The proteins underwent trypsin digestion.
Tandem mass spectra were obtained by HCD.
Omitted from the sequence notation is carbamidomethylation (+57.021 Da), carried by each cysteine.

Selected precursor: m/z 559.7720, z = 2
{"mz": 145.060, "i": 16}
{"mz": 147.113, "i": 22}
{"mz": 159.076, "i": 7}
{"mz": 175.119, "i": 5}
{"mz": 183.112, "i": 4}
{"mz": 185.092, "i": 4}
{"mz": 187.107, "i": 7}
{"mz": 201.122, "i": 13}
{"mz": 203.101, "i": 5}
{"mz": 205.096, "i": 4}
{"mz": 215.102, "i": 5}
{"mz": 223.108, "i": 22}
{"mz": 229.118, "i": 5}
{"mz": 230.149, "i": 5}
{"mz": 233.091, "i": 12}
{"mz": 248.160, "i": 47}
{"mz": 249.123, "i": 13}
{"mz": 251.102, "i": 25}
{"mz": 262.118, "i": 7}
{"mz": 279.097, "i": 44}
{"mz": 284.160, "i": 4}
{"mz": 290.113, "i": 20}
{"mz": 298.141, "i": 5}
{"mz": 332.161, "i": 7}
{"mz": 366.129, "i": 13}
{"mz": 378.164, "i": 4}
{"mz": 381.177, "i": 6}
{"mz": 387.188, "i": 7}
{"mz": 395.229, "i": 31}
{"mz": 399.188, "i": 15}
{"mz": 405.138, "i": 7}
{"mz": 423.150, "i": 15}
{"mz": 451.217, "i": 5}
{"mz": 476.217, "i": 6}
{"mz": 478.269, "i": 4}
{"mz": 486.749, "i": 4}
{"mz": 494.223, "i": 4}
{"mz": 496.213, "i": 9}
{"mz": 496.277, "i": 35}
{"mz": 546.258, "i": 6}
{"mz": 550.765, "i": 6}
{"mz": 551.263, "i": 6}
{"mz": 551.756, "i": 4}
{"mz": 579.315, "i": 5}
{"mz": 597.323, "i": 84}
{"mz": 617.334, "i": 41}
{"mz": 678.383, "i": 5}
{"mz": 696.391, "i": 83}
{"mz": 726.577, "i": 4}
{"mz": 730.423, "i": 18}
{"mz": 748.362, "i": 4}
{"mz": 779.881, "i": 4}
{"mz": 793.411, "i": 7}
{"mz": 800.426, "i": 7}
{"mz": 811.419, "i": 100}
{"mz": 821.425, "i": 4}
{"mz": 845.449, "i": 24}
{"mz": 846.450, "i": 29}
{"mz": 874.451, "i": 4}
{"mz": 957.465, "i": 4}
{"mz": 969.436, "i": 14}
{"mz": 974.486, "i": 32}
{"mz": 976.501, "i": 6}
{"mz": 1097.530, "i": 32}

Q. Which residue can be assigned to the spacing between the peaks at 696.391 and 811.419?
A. The gap amounts to 115.028; the matching residue is aspartate (D) at residue mass 115.027.

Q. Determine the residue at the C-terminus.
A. Lysine, i.e. K.

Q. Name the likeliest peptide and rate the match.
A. GSYDVTTFTK (0.99)

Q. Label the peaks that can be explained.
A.
m/z 147.113: y1
m/z 248.160: y2
m/z 395.229: y3
m/z 496.277: y4
m/z 597.323: y5
m/z 696.391: y6
m/z 811.419: y7
m/z 974.486: y8
m/z 145.060: b2
m/z 423.150: b4
m/z 230.149: y2-H2O
m/z 478.269: y4-H2O
m/z 579.315: y5-H2O
m/z 678.383: y6-H2O
m/z 793.411: y7-H2O
m/z 290.113: b3-H2O
m/z 405.138: b4-H2O
m/z 550.765: precursor-H2O++
m/z 551.263: precursor-NH3++
m/z 183.112: int VT-H2O
m/z 185.092: int TT-H2O
m/z 187.107: int DV-CO
m/z 201.122: int VT
m/z 203.101: int TT
m/z 215.102: int DV
m/z 223.108: int SY-CO
m/z 233.091: int SY-H2O
m/z 249.123: int TF
m/z 251.102: int SY
m/z 279.097: int YD
m/z 366.129: int SYD
m/z 378.164: int YDV
m/z 451.217: int TTFT

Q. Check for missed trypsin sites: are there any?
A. Zero.

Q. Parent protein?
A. Peptidase M16 (B9G79_13245, A0A1Z3NAK2, Bdellovibrio bacteriovorus), residues 345 to 354.

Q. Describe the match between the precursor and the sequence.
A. theoretical_mz=559.7719; error=+0.3 ppm.